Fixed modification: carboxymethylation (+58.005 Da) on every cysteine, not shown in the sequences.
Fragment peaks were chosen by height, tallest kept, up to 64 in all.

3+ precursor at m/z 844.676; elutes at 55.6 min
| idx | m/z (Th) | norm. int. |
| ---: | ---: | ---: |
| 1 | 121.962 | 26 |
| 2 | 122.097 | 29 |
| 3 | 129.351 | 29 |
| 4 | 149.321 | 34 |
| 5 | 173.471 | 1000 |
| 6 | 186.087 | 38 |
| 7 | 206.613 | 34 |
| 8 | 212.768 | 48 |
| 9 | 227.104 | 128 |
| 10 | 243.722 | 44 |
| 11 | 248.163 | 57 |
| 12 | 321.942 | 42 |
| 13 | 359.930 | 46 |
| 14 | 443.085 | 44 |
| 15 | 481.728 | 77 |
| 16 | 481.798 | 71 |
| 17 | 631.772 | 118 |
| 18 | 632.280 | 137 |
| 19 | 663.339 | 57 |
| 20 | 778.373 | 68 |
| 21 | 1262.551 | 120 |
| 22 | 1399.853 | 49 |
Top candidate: GGAAGEDEAGGPEGDPEEEDSQAETK (confidence 60%)
Annotated peaks: 186.087 = b3 | 248.163 = y2 | 631.772 = y11(2+) | 663.339 = y6 | 778.373 = y7 | 1262.551 = y11

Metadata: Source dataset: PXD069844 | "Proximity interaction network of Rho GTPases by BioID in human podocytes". The sample was taken from Homo sapiens. Conditions of this sample: material: immortalized podocytes, streptavidin pulldown; treatment: BioID bait Cdc42; genotype: wild type. Digestion was done with trypsin. Acquisition instrument: Orbitrap Fusion.